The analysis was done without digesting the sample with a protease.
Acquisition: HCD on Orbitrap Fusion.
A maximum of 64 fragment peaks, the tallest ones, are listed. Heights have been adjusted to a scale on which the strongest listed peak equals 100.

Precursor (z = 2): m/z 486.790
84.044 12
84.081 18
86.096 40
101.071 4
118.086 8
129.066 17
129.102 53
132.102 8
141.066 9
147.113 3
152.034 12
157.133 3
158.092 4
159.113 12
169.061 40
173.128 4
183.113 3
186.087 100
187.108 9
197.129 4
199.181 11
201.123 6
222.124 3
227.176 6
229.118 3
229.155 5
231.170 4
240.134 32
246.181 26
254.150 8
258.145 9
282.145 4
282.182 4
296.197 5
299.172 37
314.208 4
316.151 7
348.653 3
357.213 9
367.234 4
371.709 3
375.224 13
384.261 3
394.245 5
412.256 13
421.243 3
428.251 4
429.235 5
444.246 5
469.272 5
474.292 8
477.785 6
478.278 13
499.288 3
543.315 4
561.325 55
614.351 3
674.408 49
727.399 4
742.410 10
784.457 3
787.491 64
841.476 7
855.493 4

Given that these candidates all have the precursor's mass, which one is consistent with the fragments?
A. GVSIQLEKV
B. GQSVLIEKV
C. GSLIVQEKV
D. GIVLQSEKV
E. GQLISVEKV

E, that is, GQLISVEKV.

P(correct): 0.99
Interpreted peaks: Imm-E-H2O (84.044), Imm-K-NH3 (84.081), Imm-L/I (86.096), Imm-Q (101.071), y1 (118.086), a2 (158.092), SV-CO internal (159.113), b2-NH3 (169.061), IS-CO internal (173.128), IS-H2O internal (183.113), b2 (186.087), SV internal (187.108), LI-CO internal (199.181), IS internal (201.123), LI internal (227.176), VE internal (229.118), y2-NH3 (229.155), EK-H2O internal (240.134), y2 (246.181), EK internal (258.145), b3-NH3 (282.145), LIS-H2O internal (296.197), b3 (299.172), LIS internal (314.208), SVE internal (316.151), y3-H2O (357.213), y3 (375.224), a4 (384.261), b4 (412.256), b8²⁺ (428.251), ISVE internal (429.235), SVEK internal (444.246), y4 (474.292), precursor-H2O²⁺ (477.785), precursor-NH3²⁺ (478.278), b5 (499.288), y5-H2O (543.315), y5 (561.325), y6 (674.408), b7 (727.399), y7 (787.491), b8 (855.493)